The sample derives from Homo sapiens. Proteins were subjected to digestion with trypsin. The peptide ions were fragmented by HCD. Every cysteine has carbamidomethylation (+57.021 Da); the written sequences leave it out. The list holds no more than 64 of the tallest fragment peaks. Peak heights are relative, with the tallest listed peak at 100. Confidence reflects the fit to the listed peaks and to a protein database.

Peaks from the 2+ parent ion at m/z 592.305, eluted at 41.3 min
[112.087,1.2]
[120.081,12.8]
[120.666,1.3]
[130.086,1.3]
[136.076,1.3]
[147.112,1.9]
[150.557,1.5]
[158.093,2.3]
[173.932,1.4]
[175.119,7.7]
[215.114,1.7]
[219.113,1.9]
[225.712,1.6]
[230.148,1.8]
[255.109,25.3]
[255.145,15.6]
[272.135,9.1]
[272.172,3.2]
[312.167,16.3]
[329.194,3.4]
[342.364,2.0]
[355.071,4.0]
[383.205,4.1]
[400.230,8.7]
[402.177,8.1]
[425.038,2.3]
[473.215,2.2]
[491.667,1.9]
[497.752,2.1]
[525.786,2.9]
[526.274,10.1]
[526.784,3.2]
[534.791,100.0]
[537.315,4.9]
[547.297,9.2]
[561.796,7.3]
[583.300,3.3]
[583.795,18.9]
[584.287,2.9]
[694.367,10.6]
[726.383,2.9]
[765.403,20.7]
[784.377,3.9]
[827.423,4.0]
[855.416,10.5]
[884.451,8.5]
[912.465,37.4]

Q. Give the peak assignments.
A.
ion	m/z
immonium R-NH3	112.087
immonium F	120.081
y1-NH3	158.093
y1	175.119
internal-FA	219.113
b2-NH3	255.109
y2-NH3	255.145
b2	272.135
y2	272.172
y3-NH3	312.167
y3	329.194
y7++	383.205
y4	400.230
b3-NH3	402.177
b4-NH3	473.215
y9-NH3++	526.274
y9++	534.791
y5	547.297
precursor-H2O++	583.300
precursor-NH3++	583.795
y6	694.367
y7	765.403
b6	784.377
a7	827.423
b7	855.416
y8	912.465

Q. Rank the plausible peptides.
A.
1. DRFAFFAGPR 0.99

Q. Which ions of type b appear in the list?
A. b2, b6 and b7.

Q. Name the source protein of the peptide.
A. Netrin-G1 (NTNG1, Q9Y2I2), residues 227 to 236.